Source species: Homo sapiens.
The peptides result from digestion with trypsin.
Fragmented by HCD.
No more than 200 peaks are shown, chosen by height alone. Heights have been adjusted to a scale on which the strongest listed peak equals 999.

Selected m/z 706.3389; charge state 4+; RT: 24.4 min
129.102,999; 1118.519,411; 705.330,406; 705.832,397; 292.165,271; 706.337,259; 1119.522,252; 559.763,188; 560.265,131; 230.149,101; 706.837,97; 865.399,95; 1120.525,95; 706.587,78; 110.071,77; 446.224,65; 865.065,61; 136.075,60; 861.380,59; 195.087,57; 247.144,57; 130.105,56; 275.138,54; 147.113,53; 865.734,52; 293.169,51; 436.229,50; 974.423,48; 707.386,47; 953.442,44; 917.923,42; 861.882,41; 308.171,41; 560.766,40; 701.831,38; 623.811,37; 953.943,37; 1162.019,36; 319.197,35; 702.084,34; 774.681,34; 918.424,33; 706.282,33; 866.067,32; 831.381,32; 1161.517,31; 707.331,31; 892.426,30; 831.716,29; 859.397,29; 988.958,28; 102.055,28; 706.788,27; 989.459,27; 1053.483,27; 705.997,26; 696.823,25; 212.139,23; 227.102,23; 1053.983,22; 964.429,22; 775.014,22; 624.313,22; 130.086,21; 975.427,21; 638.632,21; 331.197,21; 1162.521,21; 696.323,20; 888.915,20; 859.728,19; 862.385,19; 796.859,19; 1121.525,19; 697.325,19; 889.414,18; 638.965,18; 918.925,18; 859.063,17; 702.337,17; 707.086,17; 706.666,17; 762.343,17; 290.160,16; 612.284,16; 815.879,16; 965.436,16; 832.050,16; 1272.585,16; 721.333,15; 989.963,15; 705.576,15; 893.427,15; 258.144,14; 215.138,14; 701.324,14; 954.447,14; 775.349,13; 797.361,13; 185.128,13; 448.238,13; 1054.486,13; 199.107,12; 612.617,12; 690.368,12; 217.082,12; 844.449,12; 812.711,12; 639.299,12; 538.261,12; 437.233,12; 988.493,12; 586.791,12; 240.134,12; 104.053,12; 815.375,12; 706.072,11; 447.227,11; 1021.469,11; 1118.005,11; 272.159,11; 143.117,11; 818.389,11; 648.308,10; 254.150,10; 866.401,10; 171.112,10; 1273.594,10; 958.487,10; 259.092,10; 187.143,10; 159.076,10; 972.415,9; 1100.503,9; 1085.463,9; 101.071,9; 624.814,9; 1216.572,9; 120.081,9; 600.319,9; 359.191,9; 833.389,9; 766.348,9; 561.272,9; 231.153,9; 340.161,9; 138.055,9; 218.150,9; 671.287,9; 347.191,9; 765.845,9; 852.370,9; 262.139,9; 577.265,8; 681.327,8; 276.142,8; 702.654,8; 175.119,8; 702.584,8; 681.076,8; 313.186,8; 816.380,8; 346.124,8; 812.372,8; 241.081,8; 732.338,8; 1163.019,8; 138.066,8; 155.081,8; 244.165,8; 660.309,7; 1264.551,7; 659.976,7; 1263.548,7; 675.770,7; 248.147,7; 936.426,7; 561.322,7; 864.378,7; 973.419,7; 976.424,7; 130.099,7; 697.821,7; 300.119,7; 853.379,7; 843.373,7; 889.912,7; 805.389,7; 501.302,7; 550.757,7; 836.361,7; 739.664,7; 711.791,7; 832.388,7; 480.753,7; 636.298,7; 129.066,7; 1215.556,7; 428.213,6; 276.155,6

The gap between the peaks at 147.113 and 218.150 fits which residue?
The gap equals 71.037 and corresponds to alanine (A), which has a residue mass of 71.037.

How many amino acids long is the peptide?
Peptide length = 26 residues.

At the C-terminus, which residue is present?
K, lysine.

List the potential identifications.
TKTGISEEAAIEENKRNDDSEADTAK [very strong, 99%]

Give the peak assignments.
102.055 E immonium
129.102 y(1)-H2O
130.086 y(1)-NH3
130.105 y(1)-H2O isotope
147.113 y(1)
212.139 b(2)-H2O
218.150 y(2)
230.149 b(2)
231.153 b(2) isotope
240.134 int(GIS-H2O)
254.150 int(TGI-H2O)
258.144 int(GIS)
272.159 int(TGI)
313.186 b(3)-H2O
319.197 y(3)
331.197 b(3)
346.124 int(SEE)
359.191 b(7)++
501.302 b(5)
612.284 y(16)+++
612.617 y(16)+++ isotope
681.076 y(25)++++
681.327 y(25)++++ isotope
701.831 precursor-H2O++++
702.084 precursor-NH3++++
702.337 precursor-NH3++++ isotope
702.584 precursor-NH3++++ 2nd isotope
702.654 y(19)+++
706.337 precursor++++
706.587 precursor++++ isotope
706.837 precursor++++ 2nd isotope
707.086 precursor++++ 3rd isotope
721.333 y(7)
732.338 y(13)++
774.681 y(21)+++
775.014 y(21)+++ isotope
775.349 y(21)+++ 2nd isotope
796.859 y(14)++
797.361 y(14)++ isotope
812.372 y(22)+++
812.711 y(22)+++ isotope
831.381 y(23)+++
831.716 y(23)+++ isotope
832.050 y(23)+++ 2nd isotope
832.388 y(23)+++ 3rd isotope
836.361 y(8)
852.370 y(15)-H2O++
861.380 y(15)++
861.882 y(15)++ isotope
862.385 y(15)++ 2nd isotope
865.065 y(24)+++
865.399 y(24)+++ isotope
865.734 y(24)+++ 2nd isotope
866.067 y(24)+++ 3rd isotope
917.923 y(16)++
918.424 y(16)++ isotope
918.925 y(16)++ 2nd isotope
953.442 y(17)++
953.943 y(17)++ isotope
954.447 y(17)++ 2nd isotope
988.493 b(10)
988.958 y(18)++
989.459 y(18)++ isotope
989.963 y(18)++ 2nd isotope
1053.483 y(19)++
1053.983 y(19)++ isotope
1054.486 y(19)++ 2nd isotope
1118.005 y(20)++
1161.517 y(21)++
1162.019 y(21)++ isotope
1162.521 y(21)++ 2nd isotope
1163.019 y(21)++ 3rd isotope